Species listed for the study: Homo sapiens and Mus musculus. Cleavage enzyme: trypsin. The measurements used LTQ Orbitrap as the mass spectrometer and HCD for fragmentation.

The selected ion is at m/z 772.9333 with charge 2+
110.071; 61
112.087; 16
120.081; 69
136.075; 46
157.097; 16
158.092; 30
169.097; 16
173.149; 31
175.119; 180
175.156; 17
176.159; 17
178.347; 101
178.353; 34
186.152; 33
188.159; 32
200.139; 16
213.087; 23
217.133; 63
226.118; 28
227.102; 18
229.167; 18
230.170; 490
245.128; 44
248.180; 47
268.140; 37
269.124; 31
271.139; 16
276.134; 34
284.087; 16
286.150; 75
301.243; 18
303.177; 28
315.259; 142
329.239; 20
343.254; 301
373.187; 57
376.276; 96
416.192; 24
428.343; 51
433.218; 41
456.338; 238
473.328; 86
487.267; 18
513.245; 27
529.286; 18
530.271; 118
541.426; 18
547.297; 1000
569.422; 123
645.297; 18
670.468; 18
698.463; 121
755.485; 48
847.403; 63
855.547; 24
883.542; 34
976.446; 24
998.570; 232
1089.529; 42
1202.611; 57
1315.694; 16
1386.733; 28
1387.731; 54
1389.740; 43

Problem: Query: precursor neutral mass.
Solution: Taking the proton mass 1.00728 off the m/z and then multiplying by 2 gives 1543.852 Da.

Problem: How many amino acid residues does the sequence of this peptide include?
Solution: Residue count: 11.

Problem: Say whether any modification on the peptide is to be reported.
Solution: Yes, modified as follows: a TMT 6/10/11-plex tag on the N-terminus.

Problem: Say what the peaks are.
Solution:
175.119 y1+
303.177 y2+
547.297 y4+
847.403 y7+
976.446 y8+
1089.529 y9+
1202.611 y10+
343.254 b1+
456.338 b2+
569.422 b3+
698.463 b4+
755.485 b5+
883.542 b6+
998.570 b7+
158.092 y1-NH3+
286.150 y2-NH3+
433.218 y3-NH3+
529.286 y4-H2O+
530.271 y4-NH3+
645.297 y5-NH3+
315.259 a1+
428.343 a2+
541.426 a3+
670.468 a4+
855.547 a6+
213.087 int DP
217.133 int PF-CO
245.128 int PF
276.134 int FQ
373.187 int PFQ
112.087 immonium R-NH3
120.081 immonium F
230.170 whole tag

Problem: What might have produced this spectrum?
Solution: [+229.1629]-LILEGQDPFQR 99%

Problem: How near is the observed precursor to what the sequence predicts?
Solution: The calculated m/z is 772.9353, so the error is -2.6 ppm.